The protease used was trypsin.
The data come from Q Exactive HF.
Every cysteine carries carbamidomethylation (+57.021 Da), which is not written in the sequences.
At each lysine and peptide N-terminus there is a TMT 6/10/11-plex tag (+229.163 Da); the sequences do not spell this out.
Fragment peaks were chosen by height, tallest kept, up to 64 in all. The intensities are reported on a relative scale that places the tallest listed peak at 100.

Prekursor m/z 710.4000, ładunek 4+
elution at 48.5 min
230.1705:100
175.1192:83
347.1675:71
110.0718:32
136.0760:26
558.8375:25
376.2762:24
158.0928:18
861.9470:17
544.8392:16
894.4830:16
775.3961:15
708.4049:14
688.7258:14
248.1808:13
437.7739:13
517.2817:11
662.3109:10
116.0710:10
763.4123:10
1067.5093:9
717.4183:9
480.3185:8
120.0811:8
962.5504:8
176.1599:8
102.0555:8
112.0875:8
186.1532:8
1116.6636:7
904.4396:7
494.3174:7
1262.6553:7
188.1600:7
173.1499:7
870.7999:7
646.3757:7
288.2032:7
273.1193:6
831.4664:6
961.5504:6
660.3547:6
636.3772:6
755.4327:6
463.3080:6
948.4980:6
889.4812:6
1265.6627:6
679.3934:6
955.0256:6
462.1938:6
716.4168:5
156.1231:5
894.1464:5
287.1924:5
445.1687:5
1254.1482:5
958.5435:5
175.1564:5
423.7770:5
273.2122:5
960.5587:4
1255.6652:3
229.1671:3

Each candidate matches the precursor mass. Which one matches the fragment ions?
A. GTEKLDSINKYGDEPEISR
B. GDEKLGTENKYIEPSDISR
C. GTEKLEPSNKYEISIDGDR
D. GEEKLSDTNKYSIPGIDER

(C)

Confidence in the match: probable, 90%
Peaks accounted for: 175.1192 = y(1), 347.1675 = y(3), 462.1938 = y(4), 662.3109 = y(6), 775.3961 = y(7), 904.4396 = y(8), 1067.5093 = y(9), 861.9470 = y(13)^2, 287.1924 = b(1), 517.2817 = b(3), 437.7739 = b(4)^2, 494.3174 = b(5)^2, 1116.6636 = b(6), 558.8375 = b(6)^2, 688.7258 = b(12)^3, 755.4327 = b(14)^3, 831.4664 = b(16)^3, 158.0928 = y(1)-NH3, 273.1193 = y(2)-NH3, 445.1687 = y(4)-NH3, 948.4980 = internal PSNKYE, 102.0555 = imm. E, 112.0875 = imm. R-NH3, 136.0760 = imm. Y, 230.1705 = intact tag